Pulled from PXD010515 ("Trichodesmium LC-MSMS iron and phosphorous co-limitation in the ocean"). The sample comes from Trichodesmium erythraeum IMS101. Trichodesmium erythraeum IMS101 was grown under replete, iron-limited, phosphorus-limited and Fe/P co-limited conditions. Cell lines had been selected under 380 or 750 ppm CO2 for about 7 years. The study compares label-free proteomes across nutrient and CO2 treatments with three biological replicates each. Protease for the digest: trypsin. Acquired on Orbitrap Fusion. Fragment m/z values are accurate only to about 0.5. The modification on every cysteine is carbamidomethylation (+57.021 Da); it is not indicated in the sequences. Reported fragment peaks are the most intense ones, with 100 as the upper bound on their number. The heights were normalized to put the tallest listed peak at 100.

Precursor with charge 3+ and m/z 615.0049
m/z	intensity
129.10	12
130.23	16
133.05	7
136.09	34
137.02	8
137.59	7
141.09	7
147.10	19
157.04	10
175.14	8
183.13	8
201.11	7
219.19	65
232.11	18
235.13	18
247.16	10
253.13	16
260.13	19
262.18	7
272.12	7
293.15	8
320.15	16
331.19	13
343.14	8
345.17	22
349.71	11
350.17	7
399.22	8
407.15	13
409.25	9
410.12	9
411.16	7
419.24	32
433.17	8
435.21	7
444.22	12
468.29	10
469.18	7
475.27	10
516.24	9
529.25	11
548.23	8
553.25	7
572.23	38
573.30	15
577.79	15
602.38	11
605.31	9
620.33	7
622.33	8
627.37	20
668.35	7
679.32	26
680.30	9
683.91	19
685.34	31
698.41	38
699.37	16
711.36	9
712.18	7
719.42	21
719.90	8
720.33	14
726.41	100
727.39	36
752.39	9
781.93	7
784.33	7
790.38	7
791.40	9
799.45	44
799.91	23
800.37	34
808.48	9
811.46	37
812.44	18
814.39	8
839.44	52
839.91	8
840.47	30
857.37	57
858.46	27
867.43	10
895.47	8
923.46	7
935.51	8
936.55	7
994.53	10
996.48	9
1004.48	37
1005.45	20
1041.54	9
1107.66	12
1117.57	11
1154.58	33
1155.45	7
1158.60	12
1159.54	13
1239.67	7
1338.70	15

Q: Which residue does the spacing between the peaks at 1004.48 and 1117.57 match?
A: The separation is 113.09, consistent with leucine or isoleucine (L/I) at residue mass 113.08.

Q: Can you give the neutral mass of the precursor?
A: Taking the proton mass 1.00728 off the m/z and then multiplying by 3 gives 1841.993 Da.

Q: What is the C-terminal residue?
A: H, histidine.

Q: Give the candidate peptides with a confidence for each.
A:
* YVRPPIIFGDIYRPH (very strong, 99%)

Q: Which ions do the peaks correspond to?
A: imm. Y = 136.09; a2 = 235.13; y2 = 253.13; y5²⁺ = 343.14; y3 = 409.25; b3 = 419.24; b4 = 516.24; y4 = 572.23; y4+i = 573.30; b11-H2O²⁺ = 627.37; y5-NH3 = 668.35; y5 = 685.34; a6 = 698.41; b6 = 726.41; b6+i = 727.39; y13-H2O²⁺ = 781.93; y13²⁺ = 791.40; y6 = 800.37; b7 = 839.44; y7 = 857.37; y7+i = 858.46; y8 = 1004.48; y8+i = 1005.45; y9 = 1117.57; b10 = 1158.60

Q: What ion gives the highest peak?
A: Peak m/z 726.41 -> b6: the first 6 residues (YVRPPI), charge 1+.

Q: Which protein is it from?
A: 5-methyltetrahydropteroyltriglutamate--homocysteine methyltransferase (metE, Q117R7), residues 507 to 521.

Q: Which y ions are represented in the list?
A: y2, y3, y4, y5, y6, y7, y8, y9 and y13.